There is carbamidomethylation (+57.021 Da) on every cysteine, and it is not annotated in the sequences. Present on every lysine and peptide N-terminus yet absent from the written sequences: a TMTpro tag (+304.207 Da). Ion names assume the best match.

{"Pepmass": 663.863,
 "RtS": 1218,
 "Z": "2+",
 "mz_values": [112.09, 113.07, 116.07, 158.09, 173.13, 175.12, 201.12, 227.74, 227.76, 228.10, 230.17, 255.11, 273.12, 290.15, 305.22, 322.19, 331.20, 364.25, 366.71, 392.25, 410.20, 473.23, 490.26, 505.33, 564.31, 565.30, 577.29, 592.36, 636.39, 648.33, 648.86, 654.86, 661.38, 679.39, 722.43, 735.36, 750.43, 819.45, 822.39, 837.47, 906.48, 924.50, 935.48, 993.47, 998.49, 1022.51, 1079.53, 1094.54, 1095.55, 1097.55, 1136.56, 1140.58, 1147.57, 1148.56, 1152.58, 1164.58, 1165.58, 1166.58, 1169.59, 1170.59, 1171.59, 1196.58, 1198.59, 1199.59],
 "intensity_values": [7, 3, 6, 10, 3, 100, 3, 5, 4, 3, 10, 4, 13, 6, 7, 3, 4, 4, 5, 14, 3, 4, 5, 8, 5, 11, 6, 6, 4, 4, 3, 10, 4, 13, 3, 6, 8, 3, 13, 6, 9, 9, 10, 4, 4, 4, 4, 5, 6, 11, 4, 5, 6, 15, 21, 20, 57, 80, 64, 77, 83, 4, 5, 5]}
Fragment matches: y1+ (175.12) | y2+ (290.15) | y4+ (490.26) | y5+ (577.29) | y6+ (648.33) | y7+ (735.36) | y8+ (822.39) | y9+ (935.48) | b1+ (392.25) | b2+ (505.33) | b3+ (592.36) | b4+ (679.39) | b5+ (750.43) | b6+ (837.47) | b7+ (924.50) | y1-NH3+ (158.09) | y2-NH3+ (273.12) | y4-NH3+ (473.23) | b4-H2O+ (661.38) | b6-H2O+ (819.45) | b7-H2O+ (906.48) | a1+ (364.25) | a5+ (722.43) | p-H2O++ (654.86) | imm R-NH3 (112.09) | cleaved tag (305.22)
Candidate: SLSSASSLDR
Certainty: high
Modifications: only the fixed ones; Theoretical neutral mass: 1325.7111 Da; Backbone bonds with an ion: 9 of 9; Protein: Ras-responsive element-binding protein 1 (RREB1, Q92766); Position in protein: 105-114; Measured neutral mass: 1325.711 Da; Stretches of unproven order: none

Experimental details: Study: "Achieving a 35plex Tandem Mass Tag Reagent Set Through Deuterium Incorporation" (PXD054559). Sample origin: Homo sapiens. Experimental condition: material: cells. Proteolysis: trypsin. The spectra were recorded with HCD fragmentation.